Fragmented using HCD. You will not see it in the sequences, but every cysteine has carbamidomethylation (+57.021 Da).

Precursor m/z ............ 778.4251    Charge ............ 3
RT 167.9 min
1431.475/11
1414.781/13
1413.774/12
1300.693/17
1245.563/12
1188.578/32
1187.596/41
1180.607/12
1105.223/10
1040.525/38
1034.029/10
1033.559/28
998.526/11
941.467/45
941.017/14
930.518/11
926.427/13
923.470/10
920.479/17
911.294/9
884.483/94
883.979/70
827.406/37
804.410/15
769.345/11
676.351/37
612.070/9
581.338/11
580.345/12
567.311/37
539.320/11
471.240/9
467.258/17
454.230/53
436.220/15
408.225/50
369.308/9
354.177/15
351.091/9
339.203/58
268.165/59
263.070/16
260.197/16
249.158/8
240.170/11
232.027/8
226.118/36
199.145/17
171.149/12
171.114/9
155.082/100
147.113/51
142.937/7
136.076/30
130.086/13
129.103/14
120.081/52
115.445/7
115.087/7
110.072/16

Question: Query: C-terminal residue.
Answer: The residue is lysine (K).

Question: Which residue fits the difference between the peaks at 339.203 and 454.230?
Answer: Gap 115.027: aspartate (D), residue mass 115.027.

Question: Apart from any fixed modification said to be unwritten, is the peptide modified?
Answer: Modifications to report: none.

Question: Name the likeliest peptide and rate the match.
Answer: PGLADLPQQLLFVHQGETELK
Probability correct: 0.99

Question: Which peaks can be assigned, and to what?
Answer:
110.072,imm(H)
120.081,imm(F)
129.103,y1-H2O+
130.086,y1-NH3+
147.113,y1+
155.082,b2+
171.114,int GL
226.118,int PQ
240.170,a3+
260.197,y2+
268.165,b3+
339.203,b4+
354.177,int PQQ
436.220,b5-H2O+
454.230,b5+
471.240,y8++
539.320,a6+
567.311,b6+
580.345,int PQQLL
676.351,y6+
804.410,y7+
883.979,y15++
884.483,y15++ isotope
920.479,b9+
941.467,y8+
1033.559,b10+
1187.596,y10+
1300.693,y11+
1413.774,y12+
1414.781,y12+ isotope

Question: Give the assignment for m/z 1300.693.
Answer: m/z 1300.693 represents y11+, namely the last 11 residues (LFVHQGETELK), charge 1+.

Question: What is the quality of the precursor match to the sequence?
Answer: The calculated m/z comes out at 778.4215, for an error of +4.6 ppm.